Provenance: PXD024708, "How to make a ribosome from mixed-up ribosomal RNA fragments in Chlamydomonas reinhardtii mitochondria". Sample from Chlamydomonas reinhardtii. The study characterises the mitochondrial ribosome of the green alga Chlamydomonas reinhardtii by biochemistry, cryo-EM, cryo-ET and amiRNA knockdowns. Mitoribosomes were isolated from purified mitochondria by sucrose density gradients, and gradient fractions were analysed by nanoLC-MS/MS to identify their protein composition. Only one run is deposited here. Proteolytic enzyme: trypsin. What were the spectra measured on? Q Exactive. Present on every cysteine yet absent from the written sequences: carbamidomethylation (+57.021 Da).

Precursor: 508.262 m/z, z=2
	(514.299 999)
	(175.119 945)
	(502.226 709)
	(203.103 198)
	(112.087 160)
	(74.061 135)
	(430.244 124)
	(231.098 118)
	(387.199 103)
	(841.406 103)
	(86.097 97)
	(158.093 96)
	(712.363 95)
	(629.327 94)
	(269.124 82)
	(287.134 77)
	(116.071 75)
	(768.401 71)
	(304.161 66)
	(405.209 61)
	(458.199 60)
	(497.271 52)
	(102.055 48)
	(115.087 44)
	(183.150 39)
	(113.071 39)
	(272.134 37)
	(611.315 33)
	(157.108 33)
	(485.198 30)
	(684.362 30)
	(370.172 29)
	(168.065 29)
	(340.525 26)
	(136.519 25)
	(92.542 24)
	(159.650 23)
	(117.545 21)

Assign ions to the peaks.
175.119: y1
304.161: y2
514.299: y4
629.327: y5
231.098: b2
387.199: b3
502.226: b4
712.363: b6
841.406: b7
157.108: y1-H2O
158.093: y1-NH3
287.134: y2-NH3
497.271: y4-NH3
611.315: y5-H2O
768.401: y6-NH3
370.172: b3-NH3
485.198: b4-NH3
74.061: a1
203.103: a2
272.134: int. RD
86.097: imm(L/I)
102.055: imm(E)
112.087: imm(R-NH3)

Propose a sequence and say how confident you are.
TERDPIER
Estimated confidence: 99%

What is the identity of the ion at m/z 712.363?
Peak at m/z 712.363, assigned b6: the first 6 residues (TERDPI), charge 1+.

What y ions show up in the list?
y1, y2, y4 and y5.

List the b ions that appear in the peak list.
b2, b3, b4, b6 and b7.

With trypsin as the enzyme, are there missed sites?
It contains 1, located after R3.